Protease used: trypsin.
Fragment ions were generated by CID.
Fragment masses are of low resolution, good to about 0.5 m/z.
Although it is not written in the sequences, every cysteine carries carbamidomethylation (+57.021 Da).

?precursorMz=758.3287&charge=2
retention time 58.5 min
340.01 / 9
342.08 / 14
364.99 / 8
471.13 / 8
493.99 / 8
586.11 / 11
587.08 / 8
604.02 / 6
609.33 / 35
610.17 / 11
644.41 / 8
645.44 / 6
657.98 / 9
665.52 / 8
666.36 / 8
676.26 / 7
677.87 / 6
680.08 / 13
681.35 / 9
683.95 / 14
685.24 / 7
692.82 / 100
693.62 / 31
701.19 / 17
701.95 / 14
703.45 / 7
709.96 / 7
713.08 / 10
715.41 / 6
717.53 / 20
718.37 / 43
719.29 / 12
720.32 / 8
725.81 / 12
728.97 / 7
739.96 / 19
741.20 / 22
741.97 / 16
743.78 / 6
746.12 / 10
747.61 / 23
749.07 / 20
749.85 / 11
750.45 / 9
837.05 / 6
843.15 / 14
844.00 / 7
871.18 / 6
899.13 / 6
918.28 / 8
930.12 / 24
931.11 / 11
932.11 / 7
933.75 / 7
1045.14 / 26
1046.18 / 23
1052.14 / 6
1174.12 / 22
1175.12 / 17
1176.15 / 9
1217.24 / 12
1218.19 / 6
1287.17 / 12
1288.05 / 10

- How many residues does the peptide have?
  It contains 12 residues.

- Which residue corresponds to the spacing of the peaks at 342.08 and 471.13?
  The observed gap, 129.05, agrees with the residue mass of glutamate (E), 129.04.

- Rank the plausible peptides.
  MPLEDSYWESMK - secure, 99%

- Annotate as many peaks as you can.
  {"y11^2": 692.82, "y8": 1045.14, "y7": 930.12, "y9": 1174.12, "precursor-H2O^2": 749.07, "y9 M+1": 1175.12, "b3": 342.08, "y6": 843.15, "y5": 680.08, "y10": 1287.17, "b5": 586.11, "y7 M+1": 931.11, "y10 M+1": 1288.05, "y3": 364.99, "y4": 493.99, "b4": 471.13, "y6 M+1": 844.00}

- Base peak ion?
  The ion at m/z 692.82 is y11^2, corresponding to the last 11 residues (PLEDSYWESMK), charge 2+.

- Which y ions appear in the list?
  y3, y4, y5, y6, y7, y8, y9, y10 and y11.